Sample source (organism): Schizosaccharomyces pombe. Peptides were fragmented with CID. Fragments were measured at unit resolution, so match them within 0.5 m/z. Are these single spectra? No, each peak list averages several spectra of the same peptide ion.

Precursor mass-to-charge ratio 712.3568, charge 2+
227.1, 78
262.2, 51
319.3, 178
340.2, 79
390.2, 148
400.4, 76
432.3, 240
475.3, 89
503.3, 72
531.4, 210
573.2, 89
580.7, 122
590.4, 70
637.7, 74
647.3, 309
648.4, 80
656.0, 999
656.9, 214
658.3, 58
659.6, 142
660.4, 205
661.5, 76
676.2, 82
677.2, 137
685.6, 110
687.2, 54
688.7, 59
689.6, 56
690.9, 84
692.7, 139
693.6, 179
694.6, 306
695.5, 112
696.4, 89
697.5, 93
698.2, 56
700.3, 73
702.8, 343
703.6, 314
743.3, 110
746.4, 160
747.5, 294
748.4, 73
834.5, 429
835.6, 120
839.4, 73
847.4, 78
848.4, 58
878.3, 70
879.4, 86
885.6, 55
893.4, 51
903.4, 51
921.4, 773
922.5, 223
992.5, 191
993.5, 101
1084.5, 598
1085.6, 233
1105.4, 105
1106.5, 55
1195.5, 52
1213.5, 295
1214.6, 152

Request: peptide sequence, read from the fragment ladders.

At charge 2+, a precursor m/z of 712.3568 gives a neutral mass of 1422.699 Da.

y-ion ladder, read starting at the C-terminus, from H2O plus a proton (19.018):
y2 262.2: +243.2 = perhaps D + K/Q, or E + N, or G + W, or R + S (order unknown)
y3 319.3: +57.1 = G
y4 432.3: +113.0 = L/I
y5 531.4: +99.1 = V
y6 660.4: +129.0 = E
y7 747.5: +87.1 = S
y8 834.5: +87.0 = S
y9 921.4: +86.9 = S
y10 1084.5: +163.1 = Y
y11 1213.5: +129.0 = E
Gap from the last y ion to MH+: 210.2 = perhaps L/I + P (order unknown)

In the b series, reading runs from the N-terminus and begins at a proton (1.007):
b 340.2: +339.2 = a stretch that the mass alone does not identify
b 503.3: +163.1 = Y
b 590.4: +87.1 = S
b 677.2: +86.8 = S
b 893.4: +216.2 = perhaps C + L/I, or D + T, or E + S (order unknown)
b 992.5: +99.1 = V
b 1105.4: +112.9 = L/I
MH+ - H2O - last b ion: 300.3 = perhaps H + Y, or N + W (order unknown)

Reading, N- to C-terminus: [210.2]EYSSSEVLG[243.2] (unresolved stretches are given as masses). L is written for L/I.

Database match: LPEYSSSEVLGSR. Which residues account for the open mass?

LP weighs 210.137, for the gap of 210.2.
SR weighs 243.133, for the gap of 243.2.
The peptide's calculated mass is 1422.699 Da.

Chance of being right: 0.99
Peaks accounted for: 262.2 -> y2; 319.3 -> y3; 340.2 -> b3; 432.3 -> y4; 475.3 -> a4; 503.3 -> b4; 531.4 -> y5; 590.4 -> b5; 656.0 -> y12^2; 660.4 -> y6; 661.5 -> y6 M+1; 677.2 -> b6; 746.4 -> b7-H2O; 747.5 -> y7; 748.4 -> y7 M+1; 834.5 -> y8; 835.6 -> y8 M+1; 893.4 -> b8; 903.4 -> y9-H2O; 921.4 -> y9; 922.5 -> y9 M+1; 992.5 -> b9; 993.5 -> b9 M+1; 1084.5 -> y10; 1085.6 -> y10 M+1; 1105.4 -> b10; 1106.5 -> b10 M+1; 1195.5 -> y11-H2O; 1213.5 -> y11; 1214.6 -> y11 M+1